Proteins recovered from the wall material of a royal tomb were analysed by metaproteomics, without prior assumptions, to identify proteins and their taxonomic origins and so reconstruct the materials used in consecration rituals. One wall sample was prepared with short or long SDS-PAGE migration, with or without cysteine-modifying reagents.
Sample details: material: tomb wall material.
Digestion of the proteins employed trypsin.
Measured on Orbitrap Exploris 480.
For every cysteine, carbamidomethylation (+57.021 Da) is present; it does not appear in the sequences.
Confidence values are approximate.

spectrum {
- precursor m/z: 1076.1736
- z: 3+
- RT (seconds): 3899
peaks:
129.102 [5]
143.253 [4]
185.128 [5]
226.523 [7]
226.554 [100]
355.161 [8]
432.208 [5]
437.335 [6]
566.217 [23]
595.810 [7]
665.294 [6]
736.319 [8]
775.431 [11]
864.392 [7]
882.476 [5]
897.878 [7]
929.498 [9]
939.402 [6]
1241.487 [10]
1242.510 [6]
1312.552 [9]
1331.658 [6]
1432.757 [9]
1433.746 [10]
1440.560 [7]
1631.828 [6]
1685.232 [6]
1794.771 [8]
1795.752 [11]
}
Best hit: LALKGEYPGPYAATPEQQADFDQAVSCDGK [0.90]
Modifications: only the fixed ones
Monoisotopic mass: 3225.4925 Da
Error: +2.0 ppm
Bond coverage: 10 of 29
Measured neutral mass: 3225.499 Da
Stretches of unproven order: L1-A2, L3-Y7, P8-G9, P10-T14, P15-Q18, D20-D22, S26-K30
Fragment matches: y5+ 566.217, b7+ 775.431, y11+ 1241.487, b14+ 1432.757, y12+ 1312.552, b9+ 929.498, y16+ 1794.771, PEQ internal 355.161, y7+ 736.319, y16++ 897.878, y8+ 864.392, y6+ 665.294, y17-H2O++ 939.402, b2+ 185.128, y1-H2O+ 129.102